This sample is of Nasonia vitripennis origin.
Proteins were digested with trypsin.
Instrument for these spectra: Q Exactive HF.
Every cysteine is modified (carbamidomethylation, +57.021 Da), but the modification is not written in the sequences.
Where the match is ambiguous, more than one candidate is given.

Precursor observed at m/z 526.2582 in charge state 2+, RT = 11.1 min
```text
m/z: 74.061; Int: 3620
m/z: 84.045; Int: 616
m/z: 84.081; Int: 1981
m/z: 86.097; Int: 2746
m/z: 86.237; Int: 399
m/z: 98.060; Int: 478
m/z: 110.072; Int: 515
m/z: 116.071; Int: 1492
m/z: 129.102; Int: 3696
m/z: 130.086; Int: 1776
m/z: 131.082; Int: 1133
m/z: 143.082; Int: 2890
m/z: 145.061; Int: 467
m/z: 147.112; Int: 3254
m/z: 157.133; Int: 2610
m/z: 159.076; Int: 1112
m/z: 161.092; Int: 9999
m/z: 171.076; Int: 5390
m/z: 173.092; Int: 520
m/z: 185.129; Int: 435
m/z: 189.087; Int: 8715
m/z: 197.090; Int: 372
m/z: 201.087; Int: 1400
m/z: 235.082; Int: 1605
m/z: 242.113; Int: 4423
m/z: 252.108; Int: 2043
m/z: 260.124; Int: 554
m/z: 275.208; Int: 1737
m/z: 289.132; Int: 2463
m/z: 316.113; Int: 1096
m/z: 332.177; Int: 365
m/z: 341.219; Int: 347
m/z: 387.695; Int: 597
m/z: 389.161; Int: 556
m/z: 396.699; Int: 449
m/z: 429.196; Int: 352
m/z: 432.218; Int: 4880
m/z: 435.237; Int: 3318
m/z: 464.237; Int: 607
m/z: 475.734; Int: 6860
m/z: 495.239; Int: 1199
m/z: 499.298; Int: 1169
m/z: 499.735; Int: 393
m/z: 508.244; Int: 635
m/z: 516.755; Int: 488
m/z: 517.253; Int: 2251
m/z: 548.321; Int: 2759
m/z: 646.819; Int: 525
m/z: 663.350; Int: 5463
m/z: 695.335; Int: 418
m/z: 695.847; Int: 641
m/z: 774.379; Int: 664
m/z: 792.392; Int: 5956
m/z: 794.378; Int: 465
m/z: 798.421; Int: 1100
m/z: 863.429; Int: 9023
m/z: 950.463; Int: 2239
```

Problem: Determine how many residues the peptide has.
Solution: 9 residues long.

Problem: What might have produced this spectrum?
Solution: TSAEDICKK, high

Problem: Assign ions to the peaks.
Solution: a1+ = 74.061; immonium E-H2O = 84.045; immonium K-NH3 = 84.081; immonium L/I = 86.097; y1-H2O+ = 129.102; y1-NH3+ = 130.086; int SA-CO = 131.082; y1+ = 147.112; int SA = 159.076; a2+ = 161.092; b2-H2O+ = 171.076; int AE-CO = 173.092; b2+ = 189.087; int AE = 201.087; b3-H2O+ = 242.113; b3+ = 260.124; y2+ = 275.208; int CK = 289.132; int AED = 316.113; y5++ = 332.177; y6-H2O++ = 387.695; y6++ = 396.699; int AEDI = 429.196; y7++ = 432.218; y3+ = 435.237; y8++ = 475.734; parent-H2O++ = 517.253; y4+ = 548.321; y5+ = 663.350; y6-H2O+ = 774.379; y6+ = 792.392; y7+ = 863.429; y8+ = 950.463

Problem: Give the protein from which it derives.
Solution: Uncharacterized protein (A0A7M7LJU2), residues 259 to 267.

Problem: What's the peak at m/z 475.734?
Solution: The ion observed at m/z 475.734 is y8++. It represents the last 8 residues (SAEDICKK), charge 2+.

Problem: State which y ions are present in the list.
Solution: y1, y2, y3, y4, y5, y6, y7 and y8.